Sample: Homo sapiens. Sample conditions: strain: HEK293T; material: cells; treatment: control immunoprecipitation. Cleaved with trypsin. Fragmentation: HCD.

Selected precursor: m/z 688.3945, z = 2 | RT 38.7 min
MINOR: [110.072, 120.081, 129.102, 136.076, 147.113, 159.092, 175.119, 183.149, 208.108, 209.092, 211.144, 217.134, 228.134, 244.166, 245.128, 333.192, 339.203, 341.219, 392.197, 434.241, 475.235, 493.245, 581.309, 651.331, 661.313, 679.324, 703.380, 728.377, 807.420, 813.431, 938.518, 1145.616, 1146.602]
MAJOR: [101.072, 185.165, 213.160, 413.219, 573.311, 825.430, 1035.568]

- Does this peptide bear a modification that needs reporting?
  Negative.

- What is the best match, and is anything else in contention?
  #1 LVQPIPFFTWK [0.99]

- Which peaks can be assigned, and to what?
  {"825.430": "y6", "1035.568": "y8", "185.165": "a2", "101.072": "Q immonium", "573.311": "y9-18^2", "213.160": "b2", "413.219": "y6^2", "341.219": "b3", "1146.602": "y9-17", "581.309": "y4", "434.241": "y3", "120.081": "F immonium", "228.134": "internal VQ", "183.149": "internal PI-28", "938.518": "y7", "129.102": "y1-18", "493.245": "internal PFFT", "159.092": "W immonium", "392.197": "internal PFF", "728.377": "y5", "147.113": "y1", "333.192": "y2", "679.324": "internal PFFTW", "339.203": "internal QPI", "211.144": "internal PI", "245.128": "internal PF", "807.420": "y6-18", "217.134": "internal PF-28", "703.380": "internal PIPFFT", "1145.616": "y9-18"}

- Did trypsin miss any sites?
  None present.

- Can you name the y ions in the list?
  y1, y2, y3, y4, y5, y6, y7 and y8.